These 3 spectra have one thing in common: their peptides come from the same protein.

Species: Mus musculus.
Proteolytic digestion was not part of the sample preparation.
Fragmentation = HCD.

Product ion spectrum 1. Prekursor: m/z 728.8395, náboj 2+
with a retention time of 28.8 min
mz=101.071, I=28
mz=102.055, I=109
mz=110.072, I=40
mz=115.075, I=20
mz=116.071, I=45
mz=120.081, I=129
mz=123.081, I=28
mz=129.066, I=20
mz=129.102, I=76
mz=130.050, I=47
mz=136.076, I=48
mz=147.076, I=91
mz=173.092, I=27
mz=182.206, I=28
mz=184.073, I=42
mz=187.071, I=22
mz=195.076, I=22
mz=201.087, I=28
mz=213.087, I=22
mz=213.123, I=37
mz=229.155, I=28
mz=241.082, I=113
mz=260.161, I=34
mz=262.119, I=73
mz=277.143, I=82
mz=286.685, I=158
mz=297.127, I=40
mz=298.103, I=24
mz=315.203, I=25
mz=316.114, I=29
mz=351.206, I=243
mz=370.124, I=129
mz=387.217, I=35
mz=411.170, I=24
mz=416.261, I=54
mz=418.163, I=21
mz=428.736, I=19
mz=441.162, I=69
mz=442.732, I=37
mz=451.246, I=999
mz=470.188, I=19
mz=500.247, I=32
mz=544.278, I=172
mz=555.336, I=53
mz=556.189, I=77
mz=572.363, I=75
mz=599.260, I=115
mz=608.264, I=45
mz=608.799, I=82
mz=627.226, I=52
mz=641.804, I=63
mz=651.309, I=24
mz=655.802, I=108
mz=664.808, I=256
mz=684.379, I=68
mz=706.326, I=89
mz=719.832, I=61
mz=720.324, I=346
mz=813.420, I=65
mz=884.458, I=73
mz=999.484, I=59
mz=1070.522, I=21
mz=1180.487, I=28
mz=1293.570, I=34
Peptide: [Gln->pyro-Glu]-QEEADAEERRLQ (prob. 99%)
Assignments:
mz=101.071, I=28, annotation=immonium Q
mz=102.055, I=109, annotation=immonium E
mz=110.072, I=40, annotation=?
mz=115.075, I=20, annotation=?
mz=116.071, I=45, annotation=?
mz=120.081, I=129, annotation=?
mz=123.081, I=28, annotation=?
mz=129.066, I=20, annotation=y1-H2O+
mz=129.102, I=76, annotation=?
mz=130.050, I=47, annotation=y1-NH3+
mz=136.076, I=48, annotation=?
mz=147.076, I=91, annotation=y1+
mz=173.092, I=27, annotation=int(EA-CO)
mz=182.206, I=28, annotation=?
mz=184.073, I=42, annotation=?
mz=187.071, I=22, annotation=int(AD)
mz=195.076, I=22, annotation=?
mz=201.087, I=28, annotation=int(EA)
mz=213.087, I=22, annotation=a2+
mz=213.123, I=37, annotation=?
mz=229.155, I=28, annotation=?
mz=241.082, I=113, annotation=b2+
mz=260.161, I=34, annotation=y2+
mz=262.119, I=73, annotation=?
mz=277.143, I=82, annotation=?
mz=286.685, I=158, annotation=?
mz=297.127, I=40, annotation=?
mz=298.103, I=24, annotation=int(EAD-H2O)
mz=315.203, I=25, annotation=?
mz=316.114, I=29, annotation=int(EAD)
mz=351.206, I=243, annotation=?
mz=370.124, I=129, annotation=b3+
mz=387.217, I=35, annotation=?
mz=411.170, I=24, annotation=?
mz=416.261, I=54, annotation=y3+
mz=418.163, I=21, annotation=?
mz=428.736, I=19, annotation=?
mz=441.162, I=69, annotation=b4+
mz=442.732, I=37, annotation=y7-NH3++
mz=451.246, I=999, annotation=y7++
mz=470.188, I=19, annotation=?
mz=500.247, I=32, annotation=y8-NH3++
mz=544.278, I=172, annotation=y9++
mz=555.336, I=53, annotation=y4-NH3+
mz=556.189, I=77, annotation=b5+
mz=572.363, I=75, annotation=y4+
mz=599.260, I=115, annotation=b10++
mz=608.264, I=45, annotation=?
mz=608.799, I=82, annotation=y10++
mz=627.226, I=52, annotation=b6+
mz=641.804, I=63, annotation=?
mz=651.309, I=24, annotation=?
mz=655.802, I=108, annotation=b11++
mz=664.808, I=256, annotation=y11-NH3++
mz=684.379, I=68, annotation=y5-NH3+
mz=706.326, I=89, annotation=?
mz=719.832, I=61, annotation=parent-H2O++
mz=720.324, I=346, annotation=parent-NH3++
mz=813.420, I=65, annotation=y6-NH3+
mz=884.458, I=73, annotation=y7-NH3+
mz=999.484, I=59, annotation=y8-NH3+
mz=1070.522, I=21, annotation=y9-NH3+
mz=1180.487, I=28, annotation=b10-NH3+
mz=1293.570, I=34, annotation=b11-NH3+

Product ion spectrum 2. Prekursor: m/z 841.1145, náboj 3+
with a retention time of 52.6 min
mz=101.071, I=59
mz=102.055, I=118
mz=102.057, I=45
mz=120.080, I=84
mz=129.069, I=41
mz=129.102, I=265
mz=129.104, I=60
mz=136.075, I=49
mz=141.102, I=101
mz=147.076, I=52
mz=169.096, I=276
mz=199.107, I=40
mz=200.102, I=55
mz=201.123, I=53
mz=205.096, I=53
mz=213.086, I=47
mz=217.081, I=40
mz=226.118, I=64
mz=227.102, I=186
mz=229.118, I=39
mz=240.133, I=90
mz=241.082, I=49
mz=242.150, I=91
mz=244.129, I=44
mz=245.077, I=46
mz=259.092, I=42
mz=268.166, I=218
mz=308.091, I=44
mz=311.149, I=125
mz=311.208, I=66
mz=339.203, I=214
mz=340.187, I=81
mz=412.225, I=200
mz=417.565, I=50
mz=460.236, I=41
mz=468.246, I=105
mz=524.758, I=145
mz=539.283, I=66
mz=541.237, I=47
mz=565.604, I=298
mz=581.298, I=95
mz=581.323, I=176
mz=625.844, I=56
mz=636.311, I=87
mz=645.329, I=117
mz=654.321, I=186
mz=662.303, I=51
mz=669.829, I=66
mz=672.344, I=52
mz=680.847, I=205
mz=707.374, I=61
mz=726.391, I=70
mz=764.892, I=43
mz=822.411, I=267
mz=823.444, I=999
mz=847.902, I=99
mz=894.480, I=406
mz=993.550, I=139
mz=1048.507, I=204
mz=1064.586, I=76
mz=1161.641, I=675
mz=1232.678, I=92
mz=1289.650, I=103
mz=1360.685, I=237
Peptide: SQTHSLPAPEIQAPAVAPPRPQTQ (prob. 99%)
Assignments:
mz=101.071, I=59, annotation=immonium Q
mz=102.055, I=118, annotation=immonium E
mz=102.057, I=45, annotation=?
mz=120.080, I=84, annotation=?
mz=129.069, I=41, annotation=?
mz=129.102, I=265, annotation=?
mz=129.104, I=60, annotation=?
mz=136.075, I=49, annotation=?
mz=141.102, I=101, annotation=int(PA-CO)
mz=147.076, I=52, annotation=y1+
mz=169.096, I=276, annotation=int(PA)
mz=199.107, I=40, annotation=int(PE-CO)
mz=200.102, I=55, annotation=int(QA)
mz=201.123, I=53, annotation=int(SL)
mz=205.096, I=53, annotation=?
mz=213.086, I=47, annotation=?
mz=217.081, I=40, annotation=?
mz=226.118, I=64, annotation=int(PQ)
mz=227.102, I=186, annotation=int(PE)
mz=229.118, I=39, annotation=?
mz=240.133, I=90, annotation=int(APA)
mz=241.082, I=49, annotation=?
mz=242.150, I=91, annotation=int(IQ)
mz=244.129, I=44, annotation=?
mz=245.077, I=46, annotation=?
mz=259.092, I=42, annotation=?
mz=268.166, I=218, annotation=int(PAV)
mz=308.091, I=44, annotation=?
mz=311.149, I=125, annotation=?
mz=311.208, I=66, annotation=?
mz=339.203, I=214, annotation=int(APAV)
mz=340.187, I=81, annotation=int(PEI)
mz=412.225, I=200, annotation=y7++
mz=417.565, I=50, annotation=?
mz=460.236, I=41, annotation=b9++
mz=468.246, I=105, annotation=int(PEIQ)
mz=524.758, I=145, annotation=b10++
mz=539.283, I=66, annotation=int(PEIQA)
mz=541.237, I=47, annotation=b5+
mz=565.604, I=298, annotation=?
mz=581.298, I=95, annotation=b11++
mz=581.323, I=176, annotation=y11++
mz=625.844, I=56, annotation=?
mz=636.311, I=87, annotation=b6-H2O+
mz=645.329, I=117, annotation=b12++
mz=654.321, I=186, annotation=b6+
mz=662.303, I=51, annotation=?
mz=669.829, I=66, annotation=?
mz=672.344, I=52, annotation=?
mz=680.847, I=205, annotation=b13++
mz=707.374, I=61, annotation=?
mz=726.391, I=70, annotation=y6+
mz=764.892, I=43, annotation=b15++
mz=822.411, I=267, annotation=b8+
mz=823.444, I=999, annotation=y7+
mz=847.902, I=99, annotation=?
mz=894.480, I=406, annotation=y8+
mz=993.550, I=139, annotation=y9+
mz=1048.507, I=204, annotation=b10+
mz=1064.586, I=76, annotation=y10+
mz=1161.641, I=675, annotation=y11+
mz=1232.678, I=92, annotation=y12+
mz=1289.650, I=103, annotation=b12+
mz=1360.685, I=237, annotation=b13+

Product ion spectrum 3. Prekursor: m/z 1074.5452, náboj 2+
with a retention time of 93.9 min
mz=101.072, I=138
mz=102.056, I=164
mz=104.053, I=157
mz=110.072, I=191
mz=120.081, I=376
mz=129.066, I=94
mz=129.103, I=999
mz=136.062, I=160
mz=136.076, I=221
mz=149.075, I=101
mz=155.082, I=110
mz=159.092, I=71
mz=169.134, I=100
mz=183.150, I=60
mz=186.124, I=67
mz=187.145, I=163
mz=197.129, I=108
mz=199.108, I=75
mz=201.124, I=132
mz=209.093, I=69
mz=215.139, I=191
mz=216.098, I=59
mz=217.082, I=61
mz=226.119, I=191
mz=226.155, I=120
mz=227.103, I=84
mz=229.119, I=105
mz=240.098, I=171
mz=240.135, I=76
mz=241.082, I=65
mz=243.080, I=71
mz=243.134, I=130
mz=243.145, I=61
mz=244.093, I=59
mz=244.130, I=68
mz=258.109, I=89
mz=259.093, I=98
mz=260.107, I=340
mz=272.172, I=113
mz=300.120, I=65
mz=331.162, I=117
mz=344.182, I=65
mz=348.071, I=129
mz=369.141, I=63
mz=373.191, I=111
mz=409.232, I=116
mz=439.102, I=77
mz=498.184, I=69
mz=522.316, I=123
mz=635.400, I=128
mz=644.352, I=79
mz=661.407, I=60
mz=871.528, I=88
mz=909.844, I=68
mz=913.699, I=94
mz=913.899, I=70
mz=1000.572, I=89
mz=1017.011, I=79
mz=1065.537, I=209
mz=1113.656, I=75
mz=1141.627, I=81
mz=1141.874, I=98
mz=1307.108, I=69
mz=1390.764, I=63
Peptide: EQEELENYIEHVLLHRP (prob. 99%)
Assignments:
mz=101.072, I=138, annotation=immonium Q
mz=102.056, I=164, annotation=a1+
mz=104.053, I=157, annotation=?
mz=110.072, I=191, annotation=immonium H
mz=120.081, I=376, annotation=?
mz=129.066, I=94, annotation=?
mz=129.103, I=999, annotation=?
mz=136.062, I=160, annotation=?
mz=136.076, I=221, annotation=immonium Y
mz=149.075, I=101, annotation=?
mz=155.082, I=110, annotation=?
mz=159.092, I=71, annotation=?
mz=169.134, I=100, annotation=?
mz=183.150, I=60, annotation=?
mz=186.124, I=67, annotation=?
mz=187.145, I=163, annotation=?
mz=197.129, I=108, annotation=?
mz=199.108, I=75, annotation=?
mz=201.124, I=132, annotation=?
mz=209.093, I=69, annotation=?
mz=215.139, I=191, annotation=?
mz=216.098, I=59, annotation=?
mz=217.082, I=61, annotation=?
mz=226.119, I=191, annotation=?
mz=226.155, I=120, annotation=?
mz=227.103, I=84, annotation=?
mz=229.119, I=105, annotation=?
mz=240.098, I=171, annotation=b2-H2O+
mz=240.135, I=76, annotation=?
mz=241.082, I=65, annotation=b2-NH3+
mz=243.080, I=71, annotation=?
mz=243.134, I=130, annotation=?
mz=243.145, I=61, annotation=?
mz=244.093, I=59, annotation=?
mz=244.130, I=68, annotation=?
mz=258.109, I=89, annotation=b2+
mz=259.093, I=98, annotation=?
mz=260.107, I=340, annotation=?
mz=272.172, I=113, annotation=y2+
mz=300.120, I=65, annotation=?
mz=331.162, I=117, annotation=?
mz=344.182, I=65, annotation=?
mz=348.071, I=129, annotation=?
mz=369.141, I=63, annotation=b3-H2O+
mz=373.191, I=111, annotation=?
mz=409.232, I=116, annotation=y3+
mz=439.102, I=77, annotation=?
mz=498.184, I=69, annotation=b4-H2O+
mz=522.316, I=123, annotation=y4+
mz=635.400, I=128, annotation=y5+
mz=644.352, I=79, annotation=?
mz=661.407, I=60, annotation=?
mz=871.528, I=88, annotation=y7+
mz=909.844, I=68, annotation=?
mz=913.699, I=94, annotation=?
mz=913.899, I=70, annotation=?
mz=1000.572, I=89, annotation=y8+
mz=1017.011, I=79, annotation=b16++
mz=1065.537, I=209, annotation=parent-H2O++
mz=1113.656, I=75, annotation=y9+
mz=1141.627, I=81, annotation=?
mz=1141.874, I=98, annotation=?
mz=1307.108, I=69, annotation=?
mz=1390.764, I=63, annotation=y11+

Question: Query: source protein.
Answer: Neurosecretory protein VGF (Vgf, Q0VGU4).

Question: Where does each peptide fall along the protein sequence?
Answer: SQTHSLPAPEIQAPAVAPPRPQTQ (123-146), QEEADAEERRLQ (589-600), EQEELENYIEHVLLHRP (601-617).

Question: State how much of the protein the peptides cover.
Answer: Together they cover 53 out of 617 residues (9%).